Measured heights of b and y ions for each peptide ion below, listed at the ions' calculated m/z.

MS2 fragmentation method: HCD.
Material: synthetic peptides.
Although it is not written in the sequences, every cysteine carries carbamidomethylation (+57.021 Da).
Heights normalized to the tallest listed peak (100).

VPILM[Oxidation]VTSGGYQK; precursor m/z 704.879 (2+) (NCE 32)
147.113 -- 19 <y(1)>
197.128 -- 62 <b(2)>
275.171 -- 12 <y(2)>
310.213 -- 34 <b(3)>
423.297 -- 19 <b(4)>
438.235 -- 7 <y(3)>
493.734 -- 3 <y(9)(2+)>
495.256 -- 8 <y(4)>
550.276 -- 8 <y(10)(2+)>
552.278 -- 17 <y(5)>
570.332 -- 28 <b(5)>
606.818 -- 1 <y(11)(2+)>
639.310 -- 31 <y(6)>
655.345 -- 100 <y(12)(2+)>
669.400 -- 8 <b(6)>
740.357 -- 58 <y(7)>
770.448 -- 4 <b(7)>
839.426 -- 51 <y(8)>
971.523 -- 11 <b(10)>
986.461 -- 45 <y(9)>
1099.545 -- 55 <y(10)>
1134.586 -- 3 <b(11)>
1212.629 -- 21 <y(11)>
1309.682 -- 6 <y(12)>

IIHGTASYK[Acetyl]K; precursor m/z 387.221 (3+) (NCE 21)
147.113 -- 18 <y(1)>
227.175 -- 3 <b(2)>
240.644 -- 18 <y(3)(2+)>
261.655 -- 3 <b(5)(2+)>
284.160 -- 49 <y(4)(2+)>
317.218 -- 81 <y(2)>
319.679 -- 5 <y(5)(2+)>
340.690 -- 5 <b(7)(2+)>
364.234 -- 10 <b(3)>
421.256 -- 3 <b(4)>
467.243 -- 35 <y(8)(2+)>
480.282 -- 100 <y(3)>
522.303 -- 23 <b(5)>
523.785 -- 71 <y(9)(2+)>
567.314 -- 97 <y(4)>
593.341 -- 31 <b(6)>
638.351 -- 18 <y(5)>
680.373 -- 14 <b(7)>
796.420 -- 16 <y(7)>

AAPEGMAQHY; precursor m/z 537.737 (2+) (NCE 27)
143.081 -- 3 <b(2)>
182.081 -- 3 <y(1)>
319.140 -- 5 <y(2)>
447.199 -- 1 <y(3)>
466.700 -- 100 <y(8)(2+)>
502.219 -- 3 <y(9)(2+)>
518.236 -- 3 <y(4)>
649.276 -- 1 <y(5)>
706.298 -- 15 <y(6)>
835.340 -- 8 <y(7)>
932.393 -- 10 <y(8)>